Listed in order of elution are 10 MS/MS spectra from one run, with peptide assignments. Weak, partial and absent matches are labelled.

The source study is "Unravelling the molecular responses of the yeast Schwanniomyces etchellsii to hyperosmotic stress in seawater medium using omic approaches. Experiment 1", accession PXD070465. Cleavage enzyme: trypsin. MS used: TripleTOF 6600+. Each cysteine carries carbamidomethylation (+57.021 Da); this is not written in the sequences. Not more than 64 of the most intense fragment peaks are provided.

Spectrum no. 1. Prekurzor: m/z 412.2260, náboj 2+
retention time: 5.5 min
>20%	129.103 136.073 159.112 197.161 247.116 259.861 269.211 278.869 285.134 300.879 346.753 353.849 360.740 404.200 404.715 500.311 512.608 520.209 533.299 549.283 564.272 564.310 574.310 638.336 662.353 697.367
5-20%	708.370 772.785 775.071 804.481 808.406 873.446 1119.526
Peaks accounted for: no assignments
Ranking: no reliable match

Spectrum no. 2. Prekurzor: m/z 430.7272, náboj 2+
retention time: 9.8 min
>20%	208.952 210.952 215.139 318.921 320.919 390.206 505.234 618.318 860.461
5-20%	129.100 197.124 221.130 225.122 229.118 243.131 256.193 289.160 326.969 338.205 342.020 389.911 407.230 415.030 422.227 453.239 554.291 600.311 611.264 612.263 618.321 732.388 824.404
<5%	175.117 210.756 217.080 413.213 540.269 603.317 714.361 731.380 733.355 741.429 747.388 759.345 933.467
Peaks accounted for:
y1	175.117
y2	289.160
y3	390.206
y4	505.234
y5	618.321
b2	243.131
y5-H2O	600.311
y6-NH3	714.361
b2-H2O	225.122
b3-H2O	338.205
b4-H2O	453.239
a2	215.139
Ranking: {"ELLDTNR": "very likely, 90%"}
PTMs: none
Elemental formula: C35H61N11O14
Matched intensity: 31%
Stretches of unproven order: E1-L2

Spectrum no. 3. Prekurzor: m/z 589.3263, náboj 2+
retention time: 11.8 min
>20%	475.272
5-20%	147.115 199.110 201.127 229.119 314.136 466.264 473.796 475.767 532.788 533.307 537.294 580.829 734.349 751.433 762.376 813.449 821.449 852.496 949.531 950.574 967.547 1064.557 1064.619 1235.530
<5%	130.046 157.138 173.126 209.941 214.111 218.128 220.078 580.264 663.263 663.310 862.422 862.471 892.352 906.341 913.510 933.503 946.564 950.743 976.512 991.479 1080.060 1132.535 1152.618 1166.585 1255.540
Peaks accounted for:
y1	147.115
y6	751.433
y7	852.496
y8	949.531
y8^2	475.272
y9	1064.557
y9^2	532.788
b2	229.119
y8-H2O^2	466.264
a2	201.127
int PT	199.110
int DPT	314.136
Ranking: {"LDPTYAELKK": "likely, 80%"}

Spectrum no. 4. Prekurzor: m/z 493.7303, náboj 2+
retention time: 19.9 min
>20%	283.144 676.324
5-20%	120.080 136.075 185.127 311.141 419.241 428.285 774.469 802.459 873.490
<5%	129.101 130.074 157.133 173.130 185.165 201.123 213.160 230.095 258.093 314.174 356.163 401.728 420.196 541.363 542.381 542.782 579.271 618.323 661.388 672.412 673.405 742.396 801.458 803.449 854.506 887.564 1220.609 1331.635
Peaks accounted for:
y3	419.241
y4	579.271
y5	676.324
y6^2	420.196
b2	311.141
a2	283.144
int PC-CO	230.095
int PC	258.093
immonium F	120.080
immonium Y	136.075
Ranking: {"FYPCPFR": "likely, 70%"}

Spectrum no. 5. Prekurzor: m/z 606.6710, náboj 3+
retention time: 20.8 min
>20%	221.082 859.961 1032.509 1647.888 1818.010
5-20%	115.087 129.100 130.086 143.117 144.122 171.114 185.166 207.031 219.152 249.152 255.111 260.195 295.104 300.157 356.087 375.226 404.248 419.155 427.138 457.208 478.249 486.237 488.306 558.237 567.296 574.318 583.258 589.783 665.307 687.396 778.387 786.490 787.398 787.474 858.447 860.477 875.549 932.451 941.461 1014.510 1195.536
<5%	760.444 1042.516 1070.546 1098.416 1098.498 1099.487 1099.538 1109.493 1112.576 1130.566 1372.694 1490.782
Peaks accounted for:
y2	260.195
y7	875.549
y13	1647.888
y14^2	859.961
b2	171.114
b3	300.157
b5	558.237
y1-H2O	129.100
y1-NH3	130.086
a2	143.117
Ranking: {"VAEEEKEKLQNFLLK": "likely, 75%"}

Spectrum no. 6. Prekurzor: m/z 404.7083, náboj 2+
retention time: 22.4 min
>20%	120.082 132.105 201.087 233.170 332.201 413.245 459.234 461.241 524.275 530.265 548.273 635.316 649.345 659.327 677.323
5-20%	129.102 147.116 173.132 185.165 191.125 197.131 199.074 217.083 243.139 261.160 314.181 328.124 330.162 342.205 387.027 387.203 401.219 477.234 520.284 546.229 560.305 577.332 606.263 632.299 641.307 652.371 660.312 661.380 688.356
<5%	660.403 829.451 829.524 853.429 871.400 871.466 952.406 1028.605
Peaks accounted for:
y1	132.105
b2	261.160
b3	332.201
b4	461.241
b5	548.273
b6	677.323
y2-H2O	243.139
y3-H2O	330.162
b3-H2O	314.181
b5-H2O	530.265
a2	233.170
a5	520.284
int ES-H2O	199.074
int AE	201.087
int ES	217.083
immonium F	120.082
Ranking: {"FLAESEI": "toss-up, 60%"}

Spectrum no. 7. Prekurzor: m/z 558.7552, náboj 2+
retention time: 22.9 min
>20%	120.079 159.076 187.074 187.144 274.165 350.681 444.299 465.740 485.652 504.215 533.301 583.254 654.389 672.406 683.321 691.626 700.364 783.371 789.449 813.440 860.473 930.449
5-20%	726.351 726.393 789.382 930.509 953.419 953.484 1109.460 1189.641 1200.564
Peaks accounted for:
y4	583.254
y6	783.371
y7	930.449
b2	187.074
a2	159.076
immonium F	120.079
Ranking: {"GEFSLEFCK": "toss-up, 60%"}

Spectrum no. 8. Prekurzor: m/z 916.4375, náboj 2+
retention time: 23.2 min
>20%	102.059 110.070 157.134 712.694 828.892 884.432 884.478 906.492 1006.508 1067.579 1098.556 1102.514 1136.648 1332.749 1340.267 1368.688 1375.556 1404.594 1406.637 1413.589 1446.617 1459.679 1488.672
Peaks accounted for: no assignments
Ranking: not identified

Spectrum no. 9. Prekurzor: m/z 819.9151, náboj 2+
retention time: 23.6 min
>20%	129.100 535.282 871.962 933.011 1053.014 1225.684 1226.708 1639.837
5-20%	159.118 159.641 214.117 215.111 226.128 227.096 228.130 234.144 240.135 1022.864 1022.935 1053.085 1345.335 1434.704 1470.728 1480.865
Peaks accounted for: no assignments
Ranking: no reliable match

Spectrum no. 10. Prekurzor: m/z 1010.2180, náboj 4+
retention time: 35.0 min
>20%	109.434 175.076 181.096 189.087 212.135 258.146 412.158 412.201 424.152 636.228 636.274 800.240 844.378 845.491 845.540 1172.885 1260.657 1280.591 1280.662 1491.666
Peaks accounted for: no assignments
Ranking: no peptide assigned